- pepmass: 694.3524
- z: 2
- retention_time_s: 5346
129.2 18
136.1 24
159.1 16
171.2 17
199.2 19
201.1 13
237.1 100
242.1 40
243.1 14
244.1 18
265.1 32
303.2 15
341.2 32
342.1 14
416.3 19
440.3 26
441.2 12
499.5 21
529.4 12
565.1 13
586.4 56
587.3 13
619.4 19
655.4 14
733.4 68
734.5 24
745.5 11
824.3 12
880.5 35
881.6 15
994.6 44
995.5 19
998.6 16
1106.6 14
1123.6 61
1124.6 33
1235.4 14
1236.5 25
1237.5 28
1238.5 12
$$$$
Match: TYENFFGLLAGR
Match confidence: 99%
Other contenders: none found
Modified residues: none; Chemical formula: C65H94N16O18; Monoisotopic mass: 1386.6932 Da; Mass error: -2.1 ppm; Backbone bonds with an ion: 8 of 11; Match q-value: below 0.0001; Measured neutral mass: 1386.690 Da; Stretches of unproven order: T1-Y2, A10-R12
Assigned peaks: 136.1 is imm(Y); 237.1 is a2; 265.1 is b2; 303.2 is y3; 416.3 is y4; 529.4 is y5; 586.4 is y6; 587.3 is y6 13C; 655.4 is b5; 733.4 is y7; 734.5 is y7 13C; 880.5 is y8; 881.6 is y8 13C; 994.6 is y9; 995.5 is y9 13C; 1106.6 is y10-NH3; 1123.6 is y10; 1124.6 is y10 13C

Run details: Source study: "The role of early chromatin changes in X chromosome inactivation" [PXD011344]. Species of origin: Mus musculus. Sample conditions: strain: TX1072 female embryonic stem cell line or derived clone; material: embryonic stem cell nuclear extract; extract: anti-FLAG immunoprecipitation, on-bead digest. The peptides come from proteins digested with trypsin. Note that the data were acquired on Orbitrap Fusion with HCD fragmentation. MS2 resolution: low (0.5 m/z tolerance).